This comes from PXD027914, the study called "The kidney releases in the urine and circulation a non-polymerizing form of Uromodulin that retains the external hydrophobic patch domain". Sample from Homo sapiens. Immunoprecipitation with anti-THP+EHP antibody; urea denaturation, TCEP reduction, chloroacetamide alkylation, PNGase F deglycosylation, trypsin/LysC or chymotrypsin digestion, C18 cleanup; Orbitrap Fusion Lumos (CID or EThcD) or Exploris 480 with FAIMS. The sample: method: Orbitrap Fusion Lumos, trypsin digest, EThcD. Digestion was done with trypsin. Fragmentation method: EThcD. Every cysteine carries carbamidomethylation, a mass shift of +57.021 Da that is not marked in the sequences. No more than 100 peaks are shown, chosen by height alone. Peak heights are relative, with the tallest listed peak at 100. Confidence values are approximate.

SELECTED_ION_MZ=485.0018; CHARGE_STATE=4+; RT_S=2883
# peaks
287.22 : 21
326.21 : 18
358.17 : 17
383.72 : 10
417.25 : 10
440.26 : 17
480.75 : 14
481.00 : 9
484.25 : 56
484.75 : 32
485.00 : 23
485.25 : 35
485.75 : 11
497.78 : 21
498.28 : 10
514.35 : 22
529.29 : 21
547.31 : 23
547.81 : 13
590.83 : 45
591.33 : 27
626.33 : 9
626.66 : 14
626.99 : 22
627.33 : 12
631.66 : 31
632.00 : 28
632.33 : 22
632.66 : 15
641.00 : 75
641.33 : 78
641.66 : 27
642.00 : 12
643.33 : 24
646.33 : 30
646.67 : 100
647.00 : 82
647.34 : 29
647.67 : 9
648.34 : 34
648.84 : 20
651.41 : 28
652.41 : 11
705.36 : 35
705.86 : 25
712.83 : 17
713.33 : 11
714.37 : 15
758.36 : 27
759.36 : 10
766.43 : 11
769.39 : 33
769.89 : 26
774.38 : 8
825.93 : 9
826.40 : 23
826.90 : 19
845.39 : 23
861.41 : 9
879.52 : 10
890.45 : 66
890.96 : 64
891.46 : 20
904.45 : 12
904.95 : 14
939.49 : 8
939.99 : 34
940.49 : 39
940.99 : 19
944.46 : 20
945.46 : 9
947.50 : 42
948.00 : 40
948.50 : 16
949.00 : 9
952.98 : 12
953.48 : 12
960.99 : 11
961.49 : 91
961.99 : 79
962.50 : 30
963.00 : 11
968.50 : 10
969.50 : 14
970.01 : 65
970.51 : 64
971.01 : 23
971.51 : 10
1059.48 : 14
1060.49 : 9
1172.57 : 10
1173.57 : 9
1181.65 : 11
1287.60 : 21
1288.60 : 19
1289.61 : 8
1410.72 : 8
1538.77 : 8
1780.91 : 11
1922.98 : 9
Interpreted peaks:
y_3 +LER: 417.25
y_6 +DNQ: 774.38
y_7 +S: 861.41
y_8++ +V: 480.75
z_4: 529.29
z_6 +DN: 758.36
z_7 +S: 845.39
z_9 +DV: 1059.48
z_10 +L: 1172.57
z_11 +D: 1287.60
z_12++ +H: 712.83
z_14++ +NL: 826.40
z_15++ +R: 904.45
c_2 +LR: 287.22
c_4 +NL: 514.35
c_5 +H: 651.41
c_5++: 326.21
c_6 +D: 766.43
c_6++: 383.72
c_7 +L: 879.52
c_7++: 440.26
c_8++ +D: 497.78
c_9++ +V: 547.31
c_10++ +S: 590.83
c_11++ +D: 648.34
c_12++ +N: 705.36
c_13++ +Q: 769.39
c_14++ +L: 825.93
c_15++ +E: 890.45
z_6+H: 759.36
z_8+H: 945.46
z_9+H: 1060.49
z_10+H: 1173.57
z_11+H: 1288.60
parent++++: 485.00
parent+++: 646.33
parent++++ M+1: 485.25
c_8++ M+1: 498.28
c_9++ M+1: 547.81
c_10++ M+1: 591.33
c_11++ M+1: 648.84
c_5 M+1: 652.41
c_12++ M+1: 705.86
z_12++ M+1: 713.33
c_13++ M+1: 769.89
z_14++ M+1: 826.90
c_15++ M+1: 890.96
c_15++ M+2: 891.46
z_15++ M+1: 904.95
z_11+H M+1: 1289.61
Match: LRNLHDLDVSDNQLER
P(correct): 99%
PTMs: none | Elemental formula: C80H133N27O29 | Cleavages seen: 14 of 15 | Precursor neutral mass: 1935.978 Da | Stretches of unproven order: N3-L4